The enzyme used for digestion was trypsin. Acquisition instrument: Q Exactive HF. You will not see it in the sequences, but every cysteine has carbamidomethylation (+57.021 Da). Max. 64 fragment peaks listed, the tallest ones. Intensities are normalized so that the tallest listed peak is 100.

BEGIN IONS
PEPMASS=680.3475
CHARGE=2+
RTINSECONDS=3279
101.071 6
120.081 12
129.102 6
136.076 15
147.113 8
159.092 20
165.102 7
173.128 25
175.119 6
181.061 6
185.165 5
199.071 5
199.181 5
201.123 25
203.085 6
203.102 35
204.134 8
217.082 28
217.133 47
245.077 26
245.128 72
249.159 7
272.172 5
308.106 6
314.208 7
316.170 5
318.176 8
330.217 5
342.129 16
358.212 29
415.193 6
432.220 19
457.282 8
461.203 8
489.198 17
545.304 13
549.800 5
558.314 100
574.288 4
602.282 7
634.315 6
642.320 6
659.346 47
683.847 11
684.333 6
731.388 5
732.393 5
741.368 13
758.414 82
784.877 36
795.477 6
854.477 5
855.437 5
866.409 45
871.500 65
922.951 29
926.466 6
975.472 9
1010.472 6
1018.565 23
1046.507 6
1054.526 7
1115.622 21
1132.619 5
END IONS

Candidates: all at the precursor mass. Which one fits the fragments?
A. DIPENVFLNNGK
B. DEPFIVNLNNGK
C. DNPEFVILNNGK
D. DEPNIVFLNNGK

Answer: B (DEPFIVNLNNGK). Matched fragment ions of the b and y series: 5 for A, 15 for B, 5 for C and 10 for D.

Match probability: 99%
Fragment annotation:
- 147.11: y1
- 204.13: y2
- 318.18: y3
- 432.22: y4
- 545.30: y5
- 659.35: y6
- 758.41: y7
- 871.50: y8
- 1018.57: y9
- 1115.62: y10
- 558.31: y10^2
- 245.08: b2
- 342.13: b3
- 489.20: b4
- 602.28: b5
- 129.10: y1-18
- 415.19: y4-17
- 642.32: y6-17
- 854.48: y8-17
- 549.80: y10-17^2
- 217.08: a2
- 461.20: a4
- 574.29: a5
- 217.13: int(PF-28)
- 245.13: int(PF)
- 358.21: int(PFI)
- 457.28: int(PFIV)
- 120.08: immonium F